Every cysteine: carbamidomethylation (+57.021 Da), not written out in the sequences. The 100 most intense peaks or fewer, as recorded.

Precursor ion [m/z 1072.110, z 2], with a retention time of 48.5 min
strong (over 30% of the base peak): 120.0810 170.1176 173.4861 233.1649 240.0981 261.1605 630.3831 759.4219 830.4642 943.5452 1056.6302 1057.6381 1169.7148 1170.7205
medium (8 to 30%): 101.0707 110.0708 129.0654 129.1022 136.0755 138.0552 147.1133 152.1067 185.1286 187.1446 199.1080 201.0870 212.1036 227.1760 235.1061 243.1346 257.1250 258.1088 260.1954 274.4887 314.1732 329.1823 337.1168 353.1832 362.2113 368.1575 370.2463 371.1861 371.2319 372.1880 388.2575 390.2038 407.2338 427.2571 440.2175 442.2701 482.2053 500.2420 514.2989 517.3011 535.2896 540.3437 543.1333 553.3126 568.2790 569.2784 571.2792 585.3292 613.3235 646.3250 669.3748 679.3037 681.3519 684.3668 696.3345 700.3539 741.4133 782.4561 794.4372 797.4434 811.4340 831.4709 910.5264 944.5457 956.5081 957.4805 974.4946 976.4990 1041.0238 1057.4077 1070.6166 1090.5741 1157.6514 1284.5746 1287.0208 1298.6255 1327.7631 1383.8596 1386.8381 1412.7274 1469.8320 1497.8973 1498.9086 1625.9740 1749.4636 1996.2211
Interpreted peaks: 147.1133 y1, 260.1954 y2, 388.2575 y3, 517.3011 y4, 630.3831 y5, 759.4219 y6, 830.4642 y7, 943.5452 y8, 1056.6302 y9, 1169.7148 y10, 1383.8596 y11, 1497.8973 y12, 1625.9740 y13, 261.1605 b2, 390.2038 b3, 646.3250 b5, 974.4946 b7, 129.1022 y1-H2O, 370.2463 y3-H2O, 371.2319 y3-NH3, 741.4133 y6-H2O, 372.1880 b3-H2O, 957.4805 b7-NH3, 535.2896 b8-H2O++, 233.1649 a2, 362.2113 a3, 185.1286 internal-LA, 201.0870 internal-AE, 227.1760 internal-IL, 240.0981 internal-EQ-H2O, 243.1346 internal-LE, 257.1250 internal-QQ, 258.1088 internal-EQ, 314.1732 internal-LAE, 329.1823 internal-NK[+86.0368], 427.2571 internal-LLAE, 442.2701 internal-NK[+86.0368]I, 101.0707 Imm-Q, 120.0810 Imm-F, 831.4709 y7 M+1, 944.5457 y8 M+1, 1057.6381 y9 M+1, 1170.7205 y10 M+1, 1498.9086 y12 M+1
Best candidate: FLEQQNK[+86.0368]ILLAELEQLK
Confidence: 90%
Modified residues: hydroxyisobutyrylation on K7 | Molecular formula: C98H163N23O30 | Intensity explained: 62% | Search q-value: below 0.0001 | Order taken from the database: F1-L2

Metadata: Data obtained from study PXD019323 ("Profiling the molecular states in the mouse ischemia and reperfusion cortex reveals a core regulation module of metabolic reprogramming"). The sample material stems from Mus musculus. The digestion used trypsin. The measurements used Q Exactive Plus as the mass spectrometer and HCD for fragmentation.